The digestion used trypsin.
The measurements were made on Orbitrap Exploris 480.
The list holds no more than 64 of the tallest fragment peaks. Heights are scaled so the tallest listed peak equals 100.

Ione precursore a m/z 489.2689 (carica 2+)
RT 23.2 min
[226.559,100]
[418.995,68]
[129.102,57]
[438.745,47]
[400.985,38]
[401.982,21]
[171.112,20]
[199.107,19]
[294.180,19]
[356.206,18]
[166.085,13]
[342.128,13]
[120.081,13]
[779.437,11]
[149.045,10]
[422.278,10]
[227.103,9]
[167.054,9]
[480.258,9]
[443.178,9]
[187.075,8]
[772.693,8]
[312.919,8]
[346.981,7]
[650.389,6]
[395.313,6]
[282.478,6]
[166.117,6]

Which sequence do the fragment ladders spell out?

Taking the precursor at m/z 489.2689 with its charge of 2+, we get a neutral mass of 976.523 Da.

y ladder, read from the C-terminal end, beginning with water plus a proton (19.018):
y1 166.085: +147.067 = F
y2 294.180: +128.095 = K
y3 422.278: +128.098 = K
y5 650.389: +228.111 = a gap consistent with D + L/I, or E + V, or M + P
y6 779.437: +129.048 = E
End of the y ladder to MH+: 198.09 = a gap consistent with P + T

We read the b series from the N-terminus, starting from a proton (1.007):
b2 199.107: +198.100 = a gap consistent with P + T
b4 443.178: +244.071 = a gap consistent with D + E, or M(+15.99) + P

Between the cleavages of b 443.178 and y 650.389, by the precursor mass: 115.03 = D
Between the cleavages of b 443.178 and y 422.278, by the precursor mass: 113.08 = L/I

The steps fix [198.100]EDLKKF, where a mass stands for residues that they leave open. L is written for L/I.

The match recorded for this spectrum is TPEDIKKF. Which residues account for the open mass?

TP accounts for the 198.100 gap (calc. 198.100).
Peptide mass: 976.523 Da (calculated).

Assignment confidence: firm
Fragment ions: y7++ 438.745; a2+ 171.112; b2+ 199.107; y2+ 294.180; y1+ 166.085; internal PED 342.128; immonium F 120.081; y6+ 779.437; y3+ 422.278; precursor-H2O++ 480.258; b4+ 443.178; y5+ 650.389